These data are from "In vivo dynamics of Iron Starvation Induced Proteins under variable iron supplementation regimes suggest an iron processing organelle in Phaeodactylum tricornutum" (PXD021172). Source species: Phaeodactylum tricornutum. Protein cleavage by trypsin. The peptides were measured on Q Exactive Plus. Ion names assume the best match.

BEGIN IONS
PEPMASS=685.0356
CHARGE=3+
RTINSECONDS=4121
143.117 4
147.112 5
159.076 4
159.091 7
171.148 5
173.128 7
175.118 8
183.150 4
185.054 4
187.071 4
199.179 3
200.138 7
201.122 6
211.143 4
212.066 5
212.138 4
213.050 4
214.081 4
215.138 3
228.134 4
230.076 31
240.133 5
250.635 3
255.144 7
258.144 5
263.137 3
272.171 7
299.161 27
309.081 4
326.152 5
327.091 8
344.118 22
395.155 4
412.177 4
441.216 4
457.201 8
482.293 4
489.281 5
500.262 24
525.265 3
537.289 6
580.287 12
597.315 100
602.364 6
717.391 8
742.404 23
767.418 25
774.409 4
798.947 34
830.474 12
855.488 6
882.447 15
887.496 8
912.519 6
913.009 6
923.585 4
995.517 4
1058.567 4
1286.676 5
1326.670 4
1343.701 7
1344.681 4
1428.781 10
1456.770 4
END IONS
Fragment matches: y5 (597.315), y14^2 (798.947), b2 (230.076), y5^2 (299.161), y7 (767.418), y4 (500.262), y13^2 (742.404), b3 (344.118), y8 (882.447), y5-NH3 (580.287), a13 (1428.781), b4 (457.201), b3-NH3 (327.091), y1 (175.118), b12 (1343.701), y2 (272.171), y2-NH3 (255.144), internal NL-CO (200.138), y15^2 (855.488), y16^2 (912.519), internal GK[Trimethyl]FN (489.281), internal PPM (326.152), b11 (1286.676), b2-H2O (212.066), internal NL (228.134), b9 (1058.567), b2-NH3 (213.050), b13 (1456.770), b12-NH3 (1326.670), internal IP (211.143), internal IP-CO (183.150), y4^2 (250.635)
Candidates, best first:
1. DNNLLGK[Trimethyl]FNLDGIPPMPR	0.85
Modified residues: trimethylation on K7 | Molecular formula: C92H149N25O26S | Precursor error: +1.1 ppm | Cleavages seen: 12 of 17 | Protein: Protein heat shock protein Hsp70 (HSP70A, B7FQ84) | Position in protein: 454-471